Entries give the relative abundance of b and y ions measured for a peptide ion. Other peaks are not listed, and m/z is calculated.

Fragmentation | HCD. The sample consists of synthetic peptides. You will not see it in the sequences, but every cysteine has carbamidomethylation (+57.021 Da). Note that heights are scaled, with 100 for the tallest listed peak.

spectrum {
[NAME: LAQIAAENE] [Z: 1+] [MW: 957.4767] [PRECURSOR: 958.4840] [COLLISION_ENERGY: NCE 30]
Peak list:
• 185.128,23 = b2
• 262.103,11 = y2
• 313.187,100 = b3
• 426.271,15 = b4
• 497.308,18 = b5
• 533.220,6 = y5
• 568.345,11 = b6
• 646.304,6 = y6
• 697.388,5 = b7
}

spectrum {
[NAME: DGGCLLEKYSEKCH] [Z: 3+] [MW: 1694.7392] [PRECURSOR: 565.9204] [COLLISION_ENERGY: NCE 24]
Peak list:
• 156.077,53 = y1
• 173.056,25 = b2
• 222.605,5 = y3++
• 230.077,14 = b3
• 316.107,7 = y2
• 330.642,9 = y5++
• 390.108,19 = b4
• 412.174,18 = y6++
• 437.210,5 = b8++
• 444.202,12 = y3
• 476.221,30 = y7++
• 503.192,11 = b5
• 540.743,44 = y8++
• 562.258,7 = b10++
• 573.245,16 = y4
• 597.285,88 = y9++
• 616.276,11 = b6
• 653.827,100 = y10++
• 660.277,30 = y5
• 733.842,44 = y11++
• 745.319,7 = b7
• 762.353,75 = y12++
• 770.842,14 = b13++
• 790.863,21 = y13++
• 823.340,12 = y6
• 873.413,7 = b8
• 1036.477,4 = b9
}

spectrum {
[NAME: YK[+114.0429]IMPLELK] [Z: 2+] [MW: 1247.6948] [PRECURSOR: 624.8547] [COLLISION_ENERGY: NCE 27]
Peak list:
• 147.113,15 = y1
• 260.197,21 = y2
• 389.239,7 = y3
• 406.208,29 = b2
• 519.293,20 = b3
• 543.323,22 = y8++
• 599.376,41 = y5
• 650.333,15 = b4
• 730.417,39 = y6
• 843.501,100 = y7
• 860.470,6 = b6
• 989.512,20 = b7
• 1102.597,11 = b8
}

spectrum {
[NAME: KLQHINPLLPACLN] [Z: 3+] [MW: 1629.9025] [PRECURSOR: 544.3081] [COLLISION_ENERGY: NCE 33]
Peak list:
• 133.061,94 = y1
• 246.145,24 = y2
• 367.719,10 = b6++
• 370.245,1 = b3
• 406.175,3 = y3
• 416.245,25 = b7++
• 472.787,61 = b8++
• 529.329,100 = b9++
• 574.265,4 = y5
• 577.856,13 = b10++
• 613.374,12 = b11++
• 620.388,6 = b5
• 693.390,6 = b12++
• 734.431,10 = b6
• 831.484,1 = b7
• 944.568,11 = b8
• 1057.652,40 = b9
• 1225.742,3 = b11
}